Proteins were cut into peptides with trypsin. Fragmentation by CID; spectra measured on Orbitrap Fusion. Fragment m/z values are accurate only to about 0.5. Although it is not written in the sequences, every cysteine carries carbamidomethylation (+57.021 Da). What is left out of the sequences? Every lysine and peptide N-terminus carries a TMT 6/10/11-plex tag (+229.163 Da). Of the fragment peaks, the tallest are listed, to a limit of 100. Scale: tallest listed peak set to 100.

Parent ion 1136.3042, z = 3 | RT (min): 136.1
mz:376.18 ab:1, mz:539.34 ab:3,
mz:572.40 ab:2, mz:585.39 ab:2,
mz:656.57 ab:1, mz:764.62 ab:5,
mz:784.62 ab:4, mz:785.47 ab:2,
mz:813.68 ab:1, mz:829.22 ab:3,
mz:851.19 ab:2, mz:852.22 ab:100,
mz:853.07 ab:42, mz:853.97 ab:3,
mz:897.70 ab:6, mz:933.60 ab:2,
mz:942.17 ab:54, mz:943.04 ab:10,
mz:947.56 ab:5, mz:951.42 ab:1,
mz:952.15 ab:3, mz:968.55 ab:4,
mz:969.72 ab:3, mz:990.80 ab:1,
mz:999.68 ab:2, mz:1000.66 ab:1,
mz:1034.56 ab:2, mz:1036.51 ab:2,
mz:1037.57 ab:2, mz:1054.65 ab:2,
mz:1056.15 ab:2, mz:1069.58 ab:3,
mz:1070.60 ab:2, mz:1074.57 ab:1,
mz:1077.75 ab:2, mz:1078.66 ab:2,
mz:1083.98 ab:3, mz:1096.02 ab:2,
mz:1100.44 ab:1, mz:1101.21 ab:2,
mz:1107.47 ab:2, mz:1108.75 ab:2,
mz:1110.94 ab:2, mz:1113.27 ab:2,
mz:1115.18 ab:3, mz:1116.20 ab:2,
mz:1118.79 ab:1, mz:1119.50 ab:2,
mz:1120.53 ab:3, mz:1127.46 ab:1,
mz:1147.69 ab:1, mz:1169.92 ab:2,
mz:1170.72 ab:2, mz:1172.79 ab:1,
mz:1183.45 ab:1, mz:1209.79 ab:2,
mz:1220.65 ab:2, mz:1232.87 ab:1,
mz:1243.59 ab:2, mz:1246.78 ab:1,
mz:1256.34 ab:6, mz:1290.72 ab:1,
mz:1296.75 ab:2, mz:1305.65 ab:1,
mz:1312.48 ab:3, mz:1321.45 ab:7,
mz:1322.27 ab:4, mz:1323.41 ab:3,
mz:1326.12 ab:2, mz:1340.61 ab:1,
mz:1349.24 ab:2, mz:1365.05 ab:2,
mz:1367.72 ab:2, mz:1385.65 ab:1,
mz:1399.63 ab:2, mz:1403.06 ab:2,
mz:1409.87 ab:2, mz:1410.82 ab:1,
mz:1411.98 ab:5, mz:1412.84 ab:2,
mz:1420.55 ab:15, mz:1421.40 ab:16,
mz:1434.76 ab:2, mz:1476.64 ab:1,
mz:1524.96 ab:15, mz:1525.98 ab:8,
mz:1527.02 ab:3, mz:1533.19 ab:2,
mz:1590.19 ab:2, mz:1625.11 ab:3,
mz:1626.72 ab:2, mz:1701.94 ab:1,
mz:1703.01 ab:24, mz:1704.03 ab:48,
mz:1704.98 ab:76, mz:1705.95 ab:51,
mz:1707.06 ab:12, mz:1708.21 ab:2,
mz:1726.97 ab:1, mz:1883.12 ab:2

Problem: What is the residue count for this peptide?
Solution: Residue count: 27.

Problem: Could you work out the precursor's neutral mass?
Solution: Using (m/z − 1.00728) × 3, the mass is 3405.891 Da.

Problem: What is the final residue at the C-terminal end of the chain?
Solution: Lysine, symbol K.

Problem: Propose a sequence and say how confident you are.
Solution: LLEAQIATGGIIDPEESHRLPVEVAYK
Assignment confidence: confident, 99%
Next best: none in contention

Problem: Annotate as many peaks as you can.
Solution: [(942.17, "y14++"), (1524.96, "b13+"), (1525.98, "b13+ M+1"), (897.70, "b6+"), (1411.98, "y24++"), (764.62, "y11++"), (784.62, "b5+"), (968.55, "b7+"), (829.22, "y12++"), (1312.48, "y22++"), (1069.58, "b8+"), (539.34, "y2+"), (585.39, "b3+"), (1409.87, "b12+"), (1296.75, "b11+"), (999.68, "y15++"), (1169.92, "y19++"), (785.47, "b5+ M+1"), (1403.06, "y24-H2O++"), (1070.60, "b8+ M+1"), (1410.82, "b12+ M+1")]

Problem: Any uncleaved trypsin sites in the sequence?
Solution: 1, C-terminal to R19.

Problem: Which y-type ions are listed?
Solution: y2, y11, y12, y14, y15, y19, y22 and y24.

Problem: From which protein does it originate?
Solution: Plectin (PLEC, Q15149), residues 4179 to 4205.